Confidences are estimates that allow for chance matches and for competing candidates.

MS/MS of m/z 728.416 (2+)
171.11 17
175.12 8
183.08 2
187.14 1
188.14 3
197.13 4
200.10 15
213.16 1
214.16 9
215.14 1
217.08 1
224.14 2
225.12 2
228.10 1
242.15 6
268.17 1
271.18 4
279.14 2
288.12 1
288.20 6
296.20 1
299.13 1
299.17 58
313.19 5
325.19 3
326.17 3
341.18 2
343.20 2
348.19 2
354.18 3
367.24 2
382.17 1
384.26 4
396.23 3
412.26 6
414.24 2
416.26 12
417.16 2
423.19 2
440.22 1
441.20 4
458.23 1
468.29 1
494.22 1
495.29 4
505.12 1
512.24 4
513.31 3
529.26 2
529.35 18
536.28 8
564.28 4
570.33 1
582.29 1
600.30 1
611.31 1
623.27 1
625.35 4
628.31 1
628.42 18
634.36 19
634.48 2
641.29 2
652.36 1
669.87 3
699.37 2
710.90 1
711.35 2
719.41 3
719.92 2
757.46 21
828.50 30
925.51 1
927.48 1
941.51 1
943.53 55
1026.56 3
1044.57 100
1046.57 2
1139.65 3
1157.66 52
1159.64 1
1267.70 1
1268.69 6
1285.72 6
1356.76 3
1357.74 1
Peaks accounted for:
171.11	b2
175.12	y1
187.14	internal LT-CO
197.13	internal LT-H2O
200.10	internal AQ
213.16	internal VL
214.16	internal QL-CO
215.14	internal LT
217.08	internal TD
242.15	internal QL
271.18	a3
288.12	internal TDA
288.20	y2
299.17	b3
313.19	internal AQL
325.19	internal QLT-H2O
343.20	internal QLT
384.26	a4
412.26	b4
414.24	internal AQLT
416.26	y3
417.16	internal TDAE
458.23	internal QLTD
495.29	b5-H2O
513.31	b5
529.35	y4
570.33	y10-H2O(2+)
611.31	b6-NH3
628.42	y5
634.36	y11-H2O(2+)
669.87	y12-H2O(2+)
699.37	b7
719.41	parent-H2O(2+)
757.46	y6
828.50	y7
925.51	y8-H2O
927.48	b9
943.53	y8
1026.56	y9-H2O
1044.57	y9
1139.65	y10-H2O
1157.66	y10
1267.70	y11-H2O
1268.69	y11-NH3
1285.72	y11
1356.76	y12
Proposed peptide: VAQLTDAEVLQIR (near certain)
Modified residues: none | Calculated mass: 1454.8093 Da | Bonds covered: 12 of 12 | Source protein: Small ribosomal subunit protein uS13 (rpsM, A0A3G8M672) | Species: Methylocystis rosea | Precursor neutral mass: 1454.817 Da | Order not fixed by the main ion series: none

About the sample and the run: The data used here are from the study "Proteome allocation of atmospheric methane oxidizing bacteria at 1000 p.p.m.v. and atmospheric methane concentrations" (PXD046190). The study's record names Methylocystis rosea SV97 and Methylocapsa palsarum. Cleavage enzyme: trypsin. Which instrument and fragmentation? Orbitrap Exploris 480 and HCD.